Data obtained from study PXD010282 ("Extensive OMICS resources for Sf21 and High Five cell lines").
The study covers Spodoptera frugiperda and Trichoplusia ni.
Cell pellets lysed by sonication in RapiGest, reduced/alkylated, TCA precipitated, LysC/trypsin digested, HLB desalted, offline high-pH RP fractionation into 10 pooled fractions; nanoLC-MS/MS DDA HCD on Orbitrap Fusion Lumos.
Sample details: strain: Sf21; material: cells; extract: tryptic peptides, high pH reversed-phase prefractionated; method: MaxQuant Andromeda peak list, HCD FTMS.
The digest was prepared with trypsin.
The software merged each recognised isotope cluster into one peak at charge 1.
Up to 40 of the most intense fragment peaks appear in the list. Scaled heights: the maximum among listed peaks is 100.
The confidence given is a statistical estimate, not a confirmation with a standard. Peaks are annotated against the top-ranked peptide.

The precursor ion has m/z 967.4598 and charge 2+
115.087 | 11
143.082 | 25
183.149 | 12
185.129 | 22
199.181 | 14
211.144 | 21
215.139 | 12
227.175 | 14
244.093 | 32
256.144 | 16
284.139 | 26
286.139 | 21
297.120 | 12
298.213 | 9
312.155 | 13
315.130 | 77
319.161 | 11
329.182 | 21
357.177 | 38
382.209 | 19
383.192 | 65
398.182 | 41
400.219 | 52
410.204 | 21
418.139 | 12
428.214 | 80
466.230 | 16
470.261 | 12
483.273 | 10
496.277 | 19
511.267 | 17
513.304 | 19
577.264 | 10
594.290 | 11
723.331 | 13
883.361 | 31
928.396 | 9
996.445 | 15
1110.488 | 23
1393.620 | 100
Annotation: 319.161 [y3 +GDK]; 466.230 [y4 +F]; 594.290 [y5 +Q]; 723.331 [y6 +E]; 883.361 [y7 +C(+57.02)]; 996.445 [y8 +I]; 1110.488 [y9 +N]; 1393.620 [y11 +PW]; 143.082 [b2 +AA]; 315.130 [b4 +GD]; 428.214 [b5 +L]; 577.264 [y5-NH3]; 297.120 [b4-H2O]; 410.204 [b5-H2O]; 115.087 [a2]; 400.219 [a5]; 183.149 [internal-IP-CO]; 199.181 [internal-LI-CO]; 211.144 [internal-IP]; 227.175 [internal-LI]; 244.093 [internal-AGD]; 256.144 [internal-PW-CO]; 284.139 [internal-PW]; 286.139 [internal-GDL]; 357.177 [internal-AGDL]; 398.182 [internal-PWN]; 418.139 [internal-C(+57.02)EQ]; 511.267 [internal-IPWN]
Best match: AAGDLIPWNIC(+57.02)EQFGDK - 99%
Modifications: carbamidomethylation on C11
Error: +0.5 ppm
Explained intensity: 77%
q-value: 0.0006
Measured neutral mass: 1932.905 Da
Residues whose order the peaks leave open: G3-D4, P7-W8, G15-K17